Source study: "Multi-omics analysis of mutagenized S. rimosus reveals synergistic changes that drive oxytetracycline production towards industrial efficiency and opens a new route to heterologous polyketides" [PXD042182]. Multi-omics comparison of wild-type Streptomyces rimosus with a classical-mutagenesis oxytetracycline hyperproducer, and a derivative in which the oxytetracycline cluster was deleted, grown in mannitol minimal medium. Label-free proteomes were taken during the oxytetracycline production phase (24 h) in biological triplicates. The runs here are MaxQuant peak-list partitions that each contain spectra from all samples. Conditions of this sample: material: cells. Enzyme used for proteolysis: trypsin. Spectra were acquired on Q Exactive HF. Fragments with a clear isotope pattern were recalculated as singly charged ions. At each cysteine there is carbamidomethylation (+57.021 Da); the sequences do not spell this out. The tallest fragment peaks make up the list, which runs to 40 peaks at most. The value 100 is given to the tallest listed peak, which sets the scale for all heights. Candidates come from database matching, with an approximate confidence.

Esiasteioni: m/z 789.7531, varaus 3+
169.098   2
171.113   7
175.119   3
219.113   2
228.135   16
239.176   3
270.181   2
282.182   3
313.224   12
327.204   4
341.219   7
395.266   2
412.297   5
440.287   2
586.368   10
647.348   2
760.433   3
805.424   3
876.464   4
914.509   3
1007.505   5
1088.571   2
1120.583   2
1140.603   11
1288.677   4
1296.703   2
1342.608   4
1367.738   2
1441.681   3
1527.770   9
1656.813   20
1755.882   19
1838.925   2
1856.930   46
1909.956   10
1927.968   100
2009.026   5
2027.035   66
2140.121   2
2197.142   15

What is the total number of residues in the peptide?
Peptide length = 24 residues.

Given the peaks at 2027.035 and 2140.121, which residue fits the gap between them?
The residue mass of leucine or isoleucine (L/I) is 113.084, which matches the gap of 113.086.

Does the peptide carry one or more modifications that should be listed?
None to report.

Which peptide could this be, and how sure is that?
1. GLGLVATVECARPEAAADLVAGAR (0.99)

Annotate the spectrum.
  171.11 b2
  175.12 y1
  228.14 b3
  270.18 internal GLV
  313.22 a4
  341.22 b4
  440.29 b5
  586.37 y6
  914.51 y10
  1140.60 y12
  1296.70 y13
  1367.74 y14
  1527.77 y15
  1656.81 y16
  1755.88 y17
  1838.93 y18-H2O
  1856.93 y18
  1909.96 y19-H2O
  1927.97 y19
  2009.03 y20-H2O
  2027.04 y20
  2140.12 y21
  2197.14 y22